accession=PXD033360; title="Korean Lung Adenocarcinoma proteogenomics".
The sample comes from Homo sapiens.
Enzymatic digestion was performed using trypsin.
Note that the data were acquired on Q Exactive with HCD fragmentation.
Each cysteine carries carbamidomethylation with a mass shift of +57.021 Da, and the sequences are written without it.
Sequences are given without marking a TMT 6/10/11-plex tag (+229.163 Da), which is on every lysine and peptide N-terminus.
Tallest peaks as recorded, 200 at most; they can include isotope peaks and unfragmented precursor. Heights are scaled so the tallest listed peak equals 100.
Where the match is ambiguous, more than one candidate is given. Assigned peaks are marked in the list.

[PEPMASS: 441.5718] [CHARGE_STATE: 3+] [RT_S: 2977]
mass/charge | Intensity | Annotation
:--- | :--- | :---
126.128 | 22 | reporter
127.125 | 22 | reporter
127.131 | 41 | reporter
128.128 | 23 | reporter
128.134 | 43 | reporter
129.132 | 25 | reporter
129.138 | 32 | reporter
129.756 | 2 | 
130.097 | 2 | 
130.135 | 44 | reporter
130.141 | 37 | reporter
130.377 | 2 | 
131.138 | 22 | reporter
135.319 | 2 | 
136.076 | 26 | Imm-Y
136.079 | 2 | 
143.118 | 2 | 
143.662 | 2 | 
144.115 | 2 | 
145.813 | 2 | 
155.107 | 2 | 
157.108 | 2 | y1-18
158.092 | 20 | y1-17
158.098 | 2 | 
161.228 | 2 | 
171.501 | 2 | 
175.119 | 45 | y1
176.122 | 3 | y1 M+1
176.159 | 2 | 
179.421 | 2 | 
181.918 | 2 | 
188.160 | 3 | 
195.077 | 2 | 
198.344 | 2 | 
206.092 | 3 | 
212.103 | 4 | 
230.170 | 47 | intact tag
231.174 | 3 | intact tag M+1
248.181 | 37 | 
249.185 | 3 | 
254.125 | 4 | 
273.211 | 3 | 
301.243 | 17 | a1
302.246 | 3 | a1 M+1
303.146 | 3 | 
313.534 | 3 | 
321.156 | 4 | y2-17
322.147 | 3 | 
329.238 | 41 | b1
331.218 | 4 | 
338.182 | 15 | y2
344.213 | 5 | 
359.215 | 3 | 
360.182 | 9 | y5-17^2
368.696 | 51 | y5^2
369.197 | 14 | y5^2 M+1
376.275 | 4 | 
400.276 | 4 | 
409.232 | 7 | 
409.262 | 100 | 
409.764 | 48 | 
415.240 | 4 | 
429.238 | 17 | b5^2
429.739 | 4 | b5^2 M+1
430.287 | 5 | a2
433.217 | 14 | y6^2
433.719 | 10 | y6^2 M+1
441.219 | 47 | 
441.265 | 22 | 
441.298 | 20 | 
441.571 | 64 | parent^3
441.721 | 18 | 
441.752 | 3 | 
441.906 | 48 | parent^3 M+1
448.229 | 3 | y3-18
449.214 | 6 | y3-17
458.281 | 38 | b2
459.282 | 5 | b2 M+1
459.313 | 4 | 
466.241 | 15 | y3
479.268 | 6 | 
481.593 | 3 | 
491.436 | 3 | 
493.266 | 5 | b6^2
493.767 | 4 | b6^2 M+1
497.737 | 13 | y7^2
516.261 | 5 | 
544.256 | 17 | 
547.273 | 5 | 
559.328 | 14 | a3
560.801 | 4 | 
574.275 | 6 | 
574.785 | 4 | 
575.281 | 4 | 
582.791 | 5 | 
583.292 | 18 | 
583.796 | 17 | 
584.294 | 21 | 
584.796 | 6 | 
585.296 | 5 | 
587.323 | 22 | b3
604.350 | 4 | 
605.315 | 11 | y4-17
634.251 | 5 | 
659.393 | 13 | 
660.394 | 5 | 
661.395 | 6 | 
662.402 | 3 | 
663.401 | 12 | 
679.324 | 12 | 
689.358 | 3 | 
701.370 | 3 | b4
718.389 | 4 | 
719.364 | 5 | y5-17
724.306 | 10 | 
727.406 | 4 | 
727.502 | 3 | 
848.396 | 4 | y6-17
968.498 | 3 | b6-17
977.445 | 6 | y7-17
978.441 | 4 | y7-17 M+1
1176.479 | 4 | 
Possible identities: {"VEENRQYR": "99%"}
Modified residues: only the fixed ones
Formula: C53[13C]4H92N17[15N]O18
Theoretical neutral mass: 1321.6942 Da
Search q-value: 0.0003